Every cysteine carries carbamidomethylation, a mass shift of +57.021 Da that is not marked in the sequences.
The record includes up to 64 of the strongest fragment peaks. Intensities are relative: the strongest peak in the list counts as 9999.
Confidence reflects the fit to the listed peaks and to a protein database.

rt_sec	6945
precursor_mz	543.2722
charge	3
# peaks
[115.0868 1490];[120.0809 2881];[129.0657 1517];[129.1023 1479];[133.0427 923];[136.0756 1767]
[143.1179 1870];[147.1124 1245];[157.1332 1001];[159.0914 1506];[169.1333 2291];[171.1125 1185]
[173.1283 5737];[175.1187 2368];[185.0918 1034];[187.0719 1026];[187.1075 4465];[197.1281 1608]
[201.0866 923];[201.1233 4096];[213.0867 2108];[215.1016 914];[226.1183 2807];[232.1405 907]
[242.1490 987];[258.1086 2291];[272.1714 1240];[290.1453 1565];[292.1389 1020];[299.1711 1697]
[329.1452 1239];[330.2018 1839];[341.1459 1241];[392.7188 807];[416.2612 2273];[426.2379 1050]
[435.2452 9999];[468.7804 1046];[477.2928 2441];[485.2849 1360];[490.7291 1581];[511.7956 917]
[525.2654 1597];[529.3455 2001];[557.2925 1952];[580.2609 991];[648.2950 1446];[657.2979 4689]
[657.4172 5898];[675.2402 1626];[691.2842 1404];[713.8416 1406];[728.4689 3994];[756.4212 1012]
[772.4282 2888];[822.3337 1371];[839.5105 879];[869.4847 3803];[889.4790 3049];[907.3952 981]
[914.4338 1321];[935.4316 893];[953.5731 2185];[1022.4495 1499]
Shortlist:
1. AGEAADCPQAIGLQVK: 90%
Mods: only the fixed ones | Monoisotopic mass: 1626.8036 Da | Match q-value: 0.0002 | Measured neutral mass: 1626.795 Da | Stretches of unproven order: A1-G2, A5-C7, P8-Q9, A10-V15
Fragment matches:
- b(2), 129.0657
- y(1)-H2O, 129.1023
- imm C(cam), 133.0427
- y(1), 147.1124
- b(3), 258.1086
- b(4), 329.1452
- y(9)-NH3++, 468.7804
- y(9)++, 477.2928
- b(7), 675.2402
- y(7), 728.4689
- y(9), 953.5731
Looks chimeric with: DVPDGALAIGR (2+), giving y(1) 175.1187, b(2) 215.1016, y(2) 232.1405, y(4) 416.2612, y(5) 529.3455, y(8) 772.4282, y(9) 869.4847

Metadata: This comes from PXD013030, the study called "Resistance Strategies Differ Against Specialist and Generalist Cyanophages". Sample conditions: organism: Synechococcus; treatment: uninfected. The enzyme used for digestion was trypsin. The instrument was Q Exactive, and the fragmentation method was HCD.